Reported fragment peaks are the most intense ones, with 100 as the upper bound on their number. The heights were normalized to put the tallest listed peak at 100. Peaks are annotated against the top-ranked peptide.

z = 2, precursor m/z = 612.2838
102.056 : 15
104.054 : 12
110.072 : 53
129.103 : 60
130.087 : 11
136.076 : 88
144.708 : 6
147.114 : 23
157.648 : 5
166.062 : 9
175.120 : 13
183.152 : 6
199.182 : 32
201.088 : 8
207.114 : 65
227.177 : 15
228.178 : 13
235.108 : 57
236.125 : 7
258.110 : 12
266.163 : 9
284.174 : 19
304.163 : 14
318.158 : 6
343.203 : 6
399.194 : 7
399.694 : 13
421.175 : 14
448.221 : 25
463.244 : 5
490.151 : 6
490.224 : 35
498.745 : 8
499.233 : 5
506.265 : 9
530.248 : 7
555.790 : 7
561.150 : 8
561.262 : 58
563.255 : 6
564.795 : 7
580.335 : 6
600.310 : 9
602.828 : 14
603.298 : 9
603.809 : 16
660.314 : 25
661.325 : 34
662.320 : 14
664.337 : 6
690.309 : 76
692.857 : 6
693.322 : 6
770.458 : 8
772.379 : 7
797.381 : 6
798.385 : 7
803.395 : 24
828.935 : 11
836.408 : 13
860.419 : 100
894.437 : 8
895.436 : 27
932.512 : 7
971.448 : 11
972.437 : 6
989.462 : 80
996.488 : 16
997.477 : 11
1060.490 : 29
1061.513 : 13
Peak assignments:
175.120,y_1 +R
304.163,y_2 +E
490.224,y_4 +GE
561.262,y_5 +A
690.309,y_6 +E
803.395,y_7 +L
860.419,y_8 +G
989.462,y_9 +E
1060.490,y_10 +A
235.108,b_2 +YA
421.175,b_4 +EG
971.448,y_9-H2O
972.437,y_9-NH3
207.114,a_2
201.088,internal AE
258.110,internal AEG
102.056,imm E
136.076,imm Y
Leading candidate: YAEGLEAGEER
Confidence: confident, 99%
Chemical formula: C51H78N14O21 | Intensity explained: 51% | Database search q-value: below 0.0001 | From protein: CRISPR-associated HD domain protein (DEACI_0124, A0A8S0WQS3) | Protein positions: 361-371 | Observed mass: 1222.553 Da

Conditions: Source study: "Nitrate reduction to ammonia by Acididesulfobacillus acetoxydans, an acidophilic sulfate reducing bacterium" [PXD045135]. Organism(s): Acididesulfobacillus acetoxydans. Sample conditions: strain: DSM 29876; material: cells; medium: anoxic basal medium with glycerol and yeast extract; time: mid-exponential phase; treatment: nitrate as electron acceptor (20 mM nitrate). Cleaved with trypsin. Precursors were fragmented using HCD; instrument: Orbitrap Exploris 480.